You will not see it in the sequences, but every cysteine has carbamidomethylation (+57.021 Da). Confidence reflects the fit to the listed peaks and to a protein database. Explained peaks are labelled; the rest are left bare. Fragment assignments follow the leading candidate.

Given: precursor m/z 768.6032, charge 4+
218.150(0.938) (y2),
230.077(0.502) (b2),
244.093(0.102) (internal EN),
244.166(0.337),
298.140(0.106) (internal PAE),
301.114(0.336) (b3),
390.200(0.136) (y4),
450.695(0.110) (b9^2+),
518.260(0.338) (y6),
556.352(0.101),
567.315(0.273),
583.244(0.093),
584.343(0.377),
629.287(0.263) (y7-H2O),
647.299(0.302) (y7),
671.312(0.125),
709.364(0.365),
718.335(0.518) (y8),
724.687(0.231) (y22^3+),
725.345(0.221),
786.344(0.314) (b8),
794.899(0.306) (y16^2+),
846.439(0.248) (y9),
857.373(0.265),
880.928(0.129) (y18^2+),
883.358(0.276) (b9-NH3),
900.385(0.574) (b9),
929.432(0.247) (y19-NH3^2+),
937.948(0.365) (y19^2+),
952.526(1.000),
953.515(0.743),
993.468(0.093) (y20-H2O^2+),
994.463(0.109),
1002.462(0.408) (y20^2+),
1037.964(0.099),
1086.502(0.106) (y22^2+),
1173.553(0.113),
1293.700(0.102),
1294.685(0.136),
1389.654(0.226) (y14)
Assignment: [Carbamyl]-ADAGKEGNNPAENGDAKTDQAQKAEGAGDAK 0.99
Modified residues: carbamylation on the N-terminus; Chemical formula: C121H195N41O53; Bond coverage: 15 of 30; Source protein: Non-histone chromosomal protein HMG-17 (HMGN2, P05204); Residues: 60-90; Residues the ladder does not order: A1-D2, G4-N8, P10-A11, G14-D15, A16-K17, T18-Q22, G26-A27, G28-D29, A30-K31

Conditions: Sampled organism(s): Homo sapiens. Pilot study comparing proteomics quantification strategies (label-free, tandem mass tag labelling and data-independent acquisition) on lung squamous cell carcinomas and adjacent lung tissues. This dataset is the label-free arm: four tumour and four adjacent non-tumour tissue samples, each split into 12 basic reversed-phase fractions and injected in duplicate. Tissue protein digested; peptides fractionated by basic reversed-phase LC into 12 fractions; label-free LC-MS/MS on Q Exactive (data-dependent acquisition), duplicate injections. Peptides were produced with trypsin as the protease. Note that fragmentation was by HCD.